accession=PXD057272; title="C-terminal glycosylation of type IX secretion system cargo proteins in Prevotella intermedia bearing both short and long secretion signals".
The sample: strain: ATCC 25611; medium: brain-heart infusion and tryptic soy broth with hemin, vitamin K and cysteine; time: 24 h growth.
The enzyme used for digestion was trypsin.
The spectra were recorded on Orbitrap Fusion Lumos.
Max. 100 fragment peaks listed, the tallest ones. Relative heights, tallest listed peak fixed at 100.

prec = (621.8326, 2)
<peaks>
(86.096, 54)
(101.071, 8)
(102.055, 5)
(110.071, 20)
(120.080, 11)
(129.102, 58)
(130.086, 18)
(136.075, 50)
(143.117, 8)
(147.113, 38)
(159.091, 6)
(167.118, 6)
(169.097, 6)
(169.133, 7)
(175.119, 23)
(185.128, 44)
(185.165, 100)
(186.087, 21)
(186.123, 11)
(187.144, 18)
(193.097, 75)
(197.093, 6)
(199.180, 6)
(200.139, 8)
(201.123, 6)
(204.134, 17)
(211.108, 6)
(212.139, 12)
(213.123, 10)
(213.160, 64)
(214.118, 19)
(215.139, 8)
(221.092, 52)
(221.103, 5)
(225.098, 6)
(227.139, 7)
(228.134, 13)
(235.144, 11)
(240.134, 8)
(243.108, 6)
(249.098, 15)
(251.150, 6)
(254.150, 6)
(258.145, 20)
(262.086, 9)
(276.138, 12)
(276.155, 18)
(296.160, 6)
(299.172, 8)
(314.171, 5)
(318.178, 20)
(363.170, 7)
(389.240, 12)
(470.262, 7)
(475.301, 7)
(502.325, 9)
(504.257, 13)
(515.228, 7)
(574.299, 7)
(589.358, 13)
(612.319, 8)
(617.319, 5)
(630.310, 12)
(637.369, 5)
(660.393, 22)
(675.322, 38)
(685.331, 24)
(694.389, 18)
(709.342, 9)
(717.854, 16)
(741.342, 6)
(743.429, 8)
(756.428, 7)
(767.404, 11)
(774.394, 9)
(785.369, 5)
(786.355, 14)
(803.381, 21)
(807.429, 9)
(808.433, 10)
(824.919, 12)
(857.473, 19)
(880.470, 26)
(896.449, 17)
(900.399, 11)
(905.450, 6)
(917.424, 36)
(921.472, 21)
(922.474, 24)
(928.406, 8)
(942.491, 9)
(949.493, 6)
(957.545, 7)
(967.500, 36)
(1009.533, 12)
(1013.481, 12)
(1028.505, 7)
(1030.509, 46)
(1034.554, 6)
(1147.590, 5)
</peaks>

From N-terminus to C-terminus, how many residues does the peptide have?
It has 11 residues.

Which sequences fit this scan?
LVLNQGNWNGK
Confidence: 99%
Alternatives: n/a

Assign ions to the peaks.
[(86.096, "imm(L/I)"), (101.071, "imm(Q)"), (129.102, "y1-18"), (130.086, "y1-17"), (147.113, "y1"), (159.091, "imm(W)"), (185.165, "a2"), (186.123, "y2-18"), (204.134, "y2"), (213.160, "b2"), (318.178, "y3"), (504.257, "y4"), (675.322, "y6"), (786.355, "y7-17"), (803.381, "y7"), (900.399, "y8-17"), (917.424, "y8"), (1013.481, "y9-17"), (1030.509, "y9")]
Probable co-eluting peptide: GYVNM(ox)ASLIEK (2+, m/z 620.81): b2 221.092, y2 276.155, y3 389.240, y4 502.325, y5 589.358, y6 660.393, y7 807.429, y8 921.472